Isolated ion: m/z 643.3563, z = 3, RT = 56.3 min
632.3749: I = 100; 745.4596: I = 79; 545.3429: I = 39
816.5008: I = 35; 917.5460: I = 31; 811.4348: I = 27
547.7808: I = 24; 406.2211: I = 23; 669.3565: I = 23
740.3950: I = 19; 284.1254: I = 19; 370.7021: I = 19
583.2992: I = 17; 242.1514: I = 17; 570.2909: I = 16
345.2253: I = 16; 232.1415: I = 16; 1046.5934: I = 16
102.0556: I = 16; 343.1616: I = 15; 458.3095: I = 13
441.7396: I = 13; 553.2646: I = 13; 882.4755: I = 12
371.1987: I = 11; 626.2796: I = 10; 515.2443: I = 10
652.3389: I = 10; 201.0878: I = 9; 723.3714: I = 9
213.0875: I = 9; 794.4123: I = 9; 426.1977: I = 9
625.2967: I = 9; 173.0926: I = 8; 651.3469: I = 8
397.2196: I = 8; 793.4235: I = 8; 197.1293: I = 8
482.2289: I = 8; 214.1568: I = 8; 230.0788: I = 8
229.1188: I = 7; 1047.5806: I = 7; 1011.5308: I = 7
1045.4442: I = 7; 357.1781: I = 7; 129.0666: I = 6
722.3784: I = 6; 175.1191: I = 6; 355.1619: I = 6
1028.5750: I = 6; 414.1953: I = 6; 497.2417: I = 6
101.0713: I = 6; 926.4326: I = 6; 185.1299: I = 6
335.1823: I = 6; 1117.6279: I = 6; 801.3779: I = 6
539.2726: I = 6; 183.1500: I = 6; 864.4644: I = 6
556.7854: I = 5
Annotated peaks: y1 (175.12), y2 (232.14), y3 (345.23), y4 (458.31), y5 (545.34), y6 (632.37), y7 (745.46), y8 (816.50), y9 (917.55), y10 (1046.59), y11 (1117.63), b2 (242.15), b3 (371.20), b5 (570.29), b6 (669.36), b7 (740.40), b8 (811.43), b9 (882.48), y10-H2O (1028.58), b4-NH3 (482.23), b5-NH3 (553.26), b6-H2O (651.35), b6-NH3 (652.34), b7-H2O (722.38), b7-NH3 (723.37), b8-H2O (793.42), b8-NH3 (794.41), b9-H2O (864.46), a1 (101.07), a2 (214.16), int(TA) (173.09), int(AL) (185.13), int(AE) (201.09), int(AAAE) (343.16), imm(E) (102.06)
Possible peptides:
#1 QLEQAVAAAETALSSLLGR (99%)
Molecular formula: C82H142N24O29; Monoisotopic mass: 1927.0375 Da; Mass error: +5.0 ppm; Intensity explained: 69%; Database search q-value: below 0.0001; Protein: RND efflux system, outer membrane protein, NodT family (DVU_0062, Q72G01); Position in protein: 233-251; Organism: Nitratidesulfovibrio vulgaris; Residues whose order the peaks leave open: Q1-L2, Q4-A5

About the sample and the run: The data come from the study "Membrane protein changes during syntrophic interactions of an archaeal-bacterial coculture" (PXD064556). The study covers Nitratidesulfovibrio vulgaris str. Hildenborough and Methanococcus maripaludis S2. Conditions of this sample: material: whole cells; medium: CCMA medium, anaerobic, 37 °C; time: stationary phase. Proteins were digested with trypsin. Which instrument and fragmentation? Orbitrap Exploris 480 and HCD.